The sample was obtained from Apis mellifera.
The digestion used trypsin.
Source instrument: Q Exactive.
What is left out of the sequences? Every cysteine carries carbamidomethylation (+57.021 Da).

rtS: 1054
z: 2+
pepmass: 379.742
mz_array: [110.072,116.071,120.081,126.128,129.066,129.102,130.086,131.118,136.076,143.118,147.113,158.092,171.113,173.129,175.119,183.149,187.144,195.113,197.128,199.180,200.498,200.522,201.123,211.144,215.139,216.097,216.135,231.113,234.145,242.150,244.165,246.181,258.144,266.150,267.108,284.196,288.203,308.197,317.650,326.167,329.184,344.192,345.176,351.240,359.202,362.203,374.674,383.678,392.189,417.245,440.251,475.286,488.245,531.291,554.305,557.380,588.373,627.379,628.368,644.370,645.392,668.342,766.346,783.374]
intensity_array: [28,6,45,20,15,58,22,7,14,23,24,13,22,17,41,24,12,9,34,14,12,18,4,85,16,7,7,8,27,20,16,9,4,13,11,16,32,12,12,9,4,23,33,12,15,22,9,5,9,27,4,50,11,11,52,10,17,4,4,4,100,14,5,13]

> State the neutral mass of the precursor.
It is 757.469 Da, since (m/z − 1.00728) × 2 gives that value.

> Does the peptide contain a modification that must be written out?
No, none.

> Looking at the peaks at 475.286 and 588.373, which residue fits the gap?
Observed 113.087, residue mass 113.084, matched to leucine or isoleucine (L/I).

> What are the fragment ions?
147.113 y1, 234.145 y2, 362.203 y3, 475.286 y4, 588.373 y5, 645.392 y6, 171.113 b2, 284.196 b3, 129.102 y1-H2O, 130.086 y1-NH3, 216.135 y2-H2O, 344.192 y3-H2O, 345.176 y3-NH3, 627.379 y6-H2O, 628.368 y6-NH3, 143.118 a2, 329.184 int LQS

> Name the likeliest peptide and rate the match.
LGLLQSK - secure

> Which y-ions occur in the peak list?
y1, y2, y3, y4, y5 and y6.

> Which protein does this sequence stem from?
Cytochrome P450 (CYP6AQ1, F1DPP0), residues 459 to 465 (not unique: other genes encoding it, 1).

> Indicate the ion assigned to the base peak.
The m/z 645.392 peak is y6, meaning the last 6 residues (GLLQSK), charge 1+.